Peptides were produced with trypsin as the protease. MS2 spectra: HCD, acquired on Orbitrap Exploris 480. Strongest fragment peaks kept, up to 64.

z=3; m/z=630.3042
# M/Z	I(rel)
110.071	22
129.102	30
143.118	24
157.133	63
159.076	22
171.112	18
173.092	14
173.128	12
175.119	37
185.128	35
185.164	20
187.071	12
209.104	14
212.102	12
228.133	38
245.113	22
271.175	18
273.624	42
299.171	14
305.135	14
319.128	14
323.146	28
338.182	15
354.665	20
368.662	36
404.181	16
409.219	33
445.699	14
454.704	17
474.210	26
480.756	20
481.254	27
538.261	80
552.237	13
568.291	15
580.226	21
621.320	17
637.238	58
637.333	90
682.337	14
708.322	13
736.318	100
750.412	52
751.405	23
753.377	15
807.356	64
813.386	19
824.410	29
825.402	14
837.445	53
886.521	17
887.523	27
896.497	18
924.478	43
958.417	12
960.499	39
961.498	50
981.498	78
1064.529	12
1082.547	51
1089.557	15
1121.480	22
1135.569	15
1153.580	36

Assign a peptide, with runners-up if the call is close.
HANPC(+57.02)GVATGSSLVEAYR
Assignment confidence: 99%
Other possibilities: none in contention

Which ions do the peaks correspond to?
110.071 = imm(H), 143.118 = int. VA-CO, 159.076 = int. TG, 171.112 = int. VA, 173.092 = int. AT, 175.119 = y1, 209.104 = b2, 212.102 = int. NP, 228.133 = int. GVA, 305.135 = b3-H2O, 319.128 = b6(2+), 323.146 = b3, 338.182 = y2, 368.662 = b7(2+), 404.181 = b8(2+), 409.219 = y3, 445.699 = b9-H2O(2+), 454.704 = b9(2+), 474.210 = b10-H2O(2+), 538.261 = y4, 552.237 = a5, 568.291 = y11-H2O(2+), 580.226 = b5, 637.333 = y5, 708.322 = a7, 736.318 = b7, 750.412 = y6, 807.356 = b8, 837.445 = y7, 924.478 = y8, 981.498 = y9, 1064.529 = y10-H2O, 1082.547 = y10, 1121.480 = b12-H2O, 1135.569 = y11-H2O, 1153.580 = y11

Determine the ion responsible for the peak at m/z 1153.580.
Ion y11 is the peak at m/z 1153.580: the last 11 residues (ATGSSLVEAYR), charge 1+.

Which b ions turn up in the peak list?
b2, b3, b5, b6, b7, b8 and b9.